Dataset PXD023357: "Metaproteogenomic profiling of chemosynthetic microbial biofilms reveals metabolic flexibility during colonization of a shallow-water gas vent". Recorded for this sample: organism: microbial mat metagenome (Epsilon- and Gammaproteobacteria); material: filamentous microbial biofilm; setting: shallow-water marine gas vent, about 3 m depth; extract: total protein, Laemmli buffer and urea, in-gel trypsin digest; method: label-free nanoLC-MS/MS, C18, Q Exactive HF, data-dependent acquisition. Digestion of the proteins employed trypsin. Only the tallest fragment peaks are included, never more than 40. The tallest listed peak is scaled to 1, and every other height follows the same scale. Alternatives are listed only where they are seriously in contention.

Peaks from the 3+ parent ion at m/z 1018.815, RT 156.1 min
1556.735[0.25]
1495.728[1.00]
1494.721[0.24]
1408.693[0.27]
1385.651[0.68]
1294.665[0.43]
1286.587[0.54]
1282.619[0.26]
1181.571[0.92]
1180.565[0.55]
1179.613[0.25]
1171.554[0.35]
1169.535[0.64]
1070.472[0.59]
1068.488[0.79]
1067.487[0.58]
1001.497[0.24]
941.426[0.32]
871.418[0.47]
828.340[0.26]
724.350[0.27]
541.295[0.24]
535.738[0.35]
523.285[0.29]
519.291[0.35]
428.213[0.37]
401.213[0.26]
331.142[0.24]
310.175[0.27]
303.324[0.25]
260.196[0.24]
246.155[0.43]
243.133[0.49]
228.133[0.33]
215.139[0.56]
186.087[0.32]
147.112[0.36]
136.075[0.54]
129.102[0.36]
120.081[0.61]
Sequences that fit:
#1 VC(cam)SHTGWLEVLGC(cam)GIVDSNVFDAVEYK: 90%
Share of listed intensity explained: 49%
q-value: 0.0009
Explained peaks: 1385.65 (y12), 1169.54 (b10), 120.08 (imm. F), 1070.47 (b9), 215.14 (internal-LE-28), 136.08 (imm. Y), 1286.59 (y11), 243.13 (internal-LE), 871.42 (y7), 129.10 (y1-18), 147.11 (y1), 1171.55 (y10), 535.74 (b9^2), 941.43 (b8), 310.18 (y2), 724.35 (y6), 828.34 (b7), 1282.62 (b11), 331.14 (internal-LGC(cam))